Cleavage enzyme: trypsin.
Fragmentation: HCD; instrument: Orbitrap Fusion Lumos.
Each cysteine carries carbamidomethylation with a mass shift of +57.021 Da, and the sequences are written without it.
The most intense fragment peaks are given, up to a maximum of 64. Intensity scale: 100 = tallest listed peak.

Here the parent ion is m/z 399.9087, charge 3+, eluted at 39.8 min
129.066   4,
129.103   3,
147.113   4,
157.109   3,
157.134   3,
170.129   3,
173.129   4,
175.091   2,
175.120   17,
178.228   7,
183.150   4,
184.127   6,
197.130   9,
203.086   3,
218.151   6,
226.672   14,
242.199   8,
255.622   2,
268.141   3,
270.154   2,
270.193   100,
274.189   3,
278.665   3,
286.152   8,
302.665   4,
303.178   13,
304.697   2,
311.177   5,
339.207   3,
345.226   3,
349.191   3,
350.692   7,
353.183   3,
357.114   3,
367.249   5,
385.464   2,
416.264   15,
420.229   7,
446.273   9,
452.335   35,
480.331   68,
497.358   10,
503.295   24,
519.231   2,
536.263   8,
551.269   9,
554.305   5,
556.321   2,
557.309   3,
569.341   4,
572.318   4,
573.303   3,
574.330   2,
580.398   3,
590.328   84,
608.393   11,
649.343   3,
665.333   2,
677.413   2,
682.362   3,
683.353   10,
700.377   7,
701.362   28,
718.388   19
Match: RIPIQSSLQR [high, 99%]
Calculated mass: 1196.6990 Da | Backbone bonds with an ion: 8 of 9 | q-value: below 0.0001 | Residues the ladder does not order: R1-I2
Marked peaks:
157.109  y1-H2O+
175.120  y1+
184.127  b3++
242.199  a2+
270.193  b2+
286.152  y2-NH3+
303.178  y2+
304.697  b5++
339.207  b6-H2O++
350.692  y6-H2O++
367.249  b3+
416.264  y3+
452.335  a4+
480.331  b4+
503.295  y4+
572.318  y5-H2O+
573.303  y5-NH3+
580.398  a5+
590.328  y5+
608.393  b5+
677.413  b6-H2O+
700.377  y6-H2O+
701.362  y6-NH3+
718.388  y6+
Probably co-isolated: VAHNNLMAMAK, charge 3, m/z 400.54; its peaks: y1+ 147.113, y2+ 218.151, y3+ 349.191, y4+ 420.229, b5+ 536.263, y5+ 551.269, b6+ 649.343